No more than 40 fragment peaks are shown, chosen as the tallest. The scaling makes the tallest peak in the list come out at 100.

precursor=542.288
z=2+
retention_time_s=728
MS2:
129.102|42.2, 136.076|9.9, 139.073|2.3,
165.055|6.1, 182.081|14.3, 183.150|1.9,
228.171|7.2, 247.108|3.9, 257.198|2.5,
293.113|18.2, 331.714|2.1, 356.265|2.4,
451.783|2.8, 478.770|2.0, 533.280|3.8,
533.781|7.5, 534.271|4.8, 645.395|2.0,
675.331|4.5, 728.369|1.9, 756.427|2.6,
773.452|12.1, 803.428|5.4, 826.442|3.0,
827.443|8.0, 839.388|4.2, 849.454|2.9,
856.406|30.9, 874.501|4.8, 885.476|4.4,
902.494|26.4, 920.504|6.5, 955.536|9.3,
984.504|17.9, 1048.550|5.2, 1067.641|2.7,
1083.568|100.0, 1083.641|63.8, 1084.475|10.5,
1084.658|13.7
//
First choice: VKKTSTQEY
How sure: 0.99
Could also be: none
Modified residues: none
Monoisotopic mass: 1082.5608 Da
Matched intensity: 55%
Bonds covered: 6 of 8
Protein's organism: Homo sapiens
Residues the ladder does not order: T4-T6
Annotation: parent+ at 1083.568; y7+ at 856.406; b8+ at 902.494; y2-H2O+ at 293.113; y8+ at 984.504; y1+ at 182.081; b7+ at 773.452; imm Y at 136.076; parent-NH3++ at 533.781; b2+ at 228.171; a8+ at 874.501; b8-NH3+ at 885.476; parent-H2O++ at 533.280; b7-NH3+ at 756.427; b3+ at 356.265; b6+ at 645.395

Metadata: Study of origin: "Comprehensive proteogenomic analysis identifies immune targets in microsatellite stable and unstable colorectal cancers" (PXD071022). The sample was taken from Homo sapiens. Recorded for this sample: material: primary tumor tissue (colon); clinical group: colorectal adenocarcinoma; extract: HLA class I peptides (W6/32 immunoprecipitation). The peptides were measured without protease digestion. Instrument for these spectra: Orbitrap Ascend.